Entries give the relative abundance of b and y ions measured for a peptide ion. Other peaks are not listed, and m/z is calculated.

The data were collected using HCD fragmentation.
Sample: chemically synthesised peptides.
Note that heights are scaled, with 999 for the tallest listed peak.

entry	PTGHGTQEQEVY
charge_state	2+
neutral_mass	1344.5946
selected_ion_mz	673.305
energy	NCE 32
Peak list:
- [182.081,290] (y1)
- [199.108,36] (b2)
- [281.150,193] (y2)
- [340.162,80] (b7++)
- [393.188,121] (b4)
- [404.683,198] (b8++)
- [450.210,60] (b5)
- [468.712,776] (b9++)
- [533.233,999] (b10++)
- [551.257,119] (b6)
- [574.254,35] (y10++)
- [582.768,56] (b11++)
- [679.316,234] (b7)
- [808.358,401] (b8)
- [936.417,349] (b9)
- [1065.460,715] (b10)
- [1147.501,28] (y10)
- [1164.528,77] (b11)

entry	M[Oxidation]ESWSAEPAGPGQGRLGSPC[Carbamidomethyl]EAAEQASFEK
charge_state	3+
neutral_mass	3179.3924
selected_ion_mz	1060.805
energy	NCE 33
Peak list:
- [147.113,127] (y1)
- [276.155,150] (y2)
- [277.085,999] (b2)
- [364.117,676] (b3)
- [423.224,234] (y3)
- [510.256,381] (y4)
- [550.197,67] (b4)
- [581.293,294] (y5)
- [637.229,41] (b5)
- [683.801,57] (y12++)
- [708.266,33] (b6)
- [709.352,165] (y6)
- [837.308,107] (b7)
- [909.431,164] (y8)
- [918.931,117] (y17++)
- [980.468,149] (y9)
- [1059.997,192] (y20++)
- [1088.508,249] (y21++)
- [1109.511,79] (y10)
- [1124.027,85] (y22++)
- [1172.553,964] (y23++)
- [1237.074,103] (y24++)
- [1272.593,122] (y25++)
- [1316.109,166] (y26++)
- [1366.594,144] (y12)
- [1453.626,142] (y13)

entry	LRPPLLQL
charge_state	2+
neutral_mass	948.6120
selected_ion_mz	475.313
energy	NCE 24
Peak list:
- [132.102,181] (y1)
- [232.653,5] (b4++)
- [260.160,257] (y2)
- [270.192,395] (b2)
- [289.195,35] (b5++)
- [345.737,266] (b6++)
- [367.245,9] (b3)
- [373.245,50] (y3)
- [409.766,999] (b7++)
- [418.771,6] (y7++)
- [464.298,6] (b4)
- [577.382,543] (b5)
- [583.381,6] (y5)
- [680.434,477] (y6)
- [690.466,929] (b6)
- [818.525,410] (b7)
- [836.535,14] (y7)

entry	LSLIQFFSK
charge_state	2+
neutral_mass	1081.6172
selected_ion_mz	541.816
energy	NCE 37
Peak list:
- [147.113,247] (y1)
- [201.123,841] (b2)
- [234.145,720] (y2)
- [314.207,254] (b3)
- [381.213,863] (y3)
- [385.216,30] (y6++)
- [427.292,9] (b4)
- [485.274,9] (y8++)
- [528.282,999] (y4)
- [656.340,764] (y5)
- [769.424,792] (y6)
- [882.508,356] (y7)
- [969.540,494] (y8)